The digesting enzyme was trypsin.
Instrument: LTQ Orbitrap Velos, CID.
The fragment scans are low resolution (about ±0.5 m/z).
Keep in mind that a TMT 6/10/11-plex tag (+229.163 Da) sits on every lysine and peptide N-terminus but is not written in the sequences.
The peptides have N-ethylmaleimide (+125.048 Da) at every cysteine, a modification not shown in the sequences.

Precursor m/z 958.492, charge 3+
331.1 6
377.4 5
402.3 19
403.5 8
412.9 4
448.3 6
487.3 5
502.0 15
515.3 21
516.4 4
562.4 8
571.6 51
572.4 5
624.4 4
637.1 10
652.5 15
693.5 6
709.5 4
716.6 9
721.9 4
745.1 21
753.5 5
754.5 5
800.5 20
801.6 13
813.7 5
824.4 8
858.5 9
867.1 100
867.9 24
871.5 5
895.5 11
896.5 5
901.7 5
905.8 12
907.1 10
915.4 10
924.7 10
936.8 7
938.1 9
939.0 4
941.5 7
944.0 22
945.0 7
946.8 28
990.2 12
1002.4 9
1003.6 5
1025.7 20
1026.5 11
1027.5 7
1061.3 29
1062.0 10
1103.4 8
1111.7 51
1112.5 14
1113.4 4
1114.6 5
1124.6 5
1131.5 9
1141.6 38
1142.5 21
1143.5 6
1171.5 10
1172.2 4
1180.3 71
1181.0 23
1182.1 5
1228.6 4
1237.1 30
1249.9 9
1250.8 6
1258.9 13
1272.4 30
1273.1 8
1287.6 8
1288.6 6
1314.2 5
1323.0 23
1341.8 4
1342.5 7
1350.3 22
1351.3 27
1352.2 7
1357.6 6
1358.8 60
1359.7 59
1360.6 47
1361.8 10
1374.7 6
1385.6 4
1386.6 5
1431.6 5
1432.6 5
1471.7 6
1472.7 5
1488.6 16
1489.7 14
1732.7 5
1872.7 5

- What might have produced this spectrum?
  TAIHTAAMDMLGGSGVENQCRK (prob. 99%)

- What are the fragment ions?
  {"y13 2+": 867.1, "y19 2+": 1180.3, "b9 2+": 571.6, "y18 2+": 1111.7, "b9": 1141.6, "y20 2+": 1237.1, "y17 2+": 1061.3, "b9 M+1": 1142.5, "b3": 515.3, "y11 2+": 745.1, "y16 2+": 1025.7, "b2": 402.3, "y11": 1488.6, "b4": 652.5, "y5 2+": 502.0, "y11 M+1": 1489.7, "y15 2+": 990.2, "b7": 895.5, "b10 2+": 637.1, "y14 2+": 924.7, "y14-H2O 2+": 915.4, "b21 2+": 1249.9, "y10 2+": 716.6, "y5": 1002.4, "y6": 1131.5, "b6": 824.4, "y8": 1287.6, "b7 2+": 448.3, "b1": 331.1, "b11 2+": 693.5, "y9": 1374.7, "y8 M+1": 1288.6, "y9-NH3": 1357.6, "y5 M+1": 1003.6, "b5": 753.5, "b7 M+1": 896.5, "y13": 1732.7, "y6-NH3": 1114.6, "a3": 487.3, "y4-NH3": 871.5, "y10": 1431.6, "b5 2+": 377.4, "a4": 624.4, "b12 2+": 721.9, "b3 M+1": 516.4, "b6 2+": 412.9, "b11": 1385.6}

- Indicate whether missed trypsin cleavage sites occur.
  Yes, 1; the enzyme did not cut after R21.

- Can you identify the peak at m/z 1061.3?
  m/z 1061.3 is due to y17 2+, that is, the last 17 residues (AAMDMLGGSGVENQCRK), charge 2+.

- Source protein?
  Hydroxysteroid dehydrogenase-like protein 2 (Hsdl2, Q2TPA8), residues 199 to 220 (shared; other genes: 1).

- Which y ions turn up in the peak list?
  y5, y6, y8, y9, y10, y11, y13, y14, y15, y16, y17, y18, y19 and y20.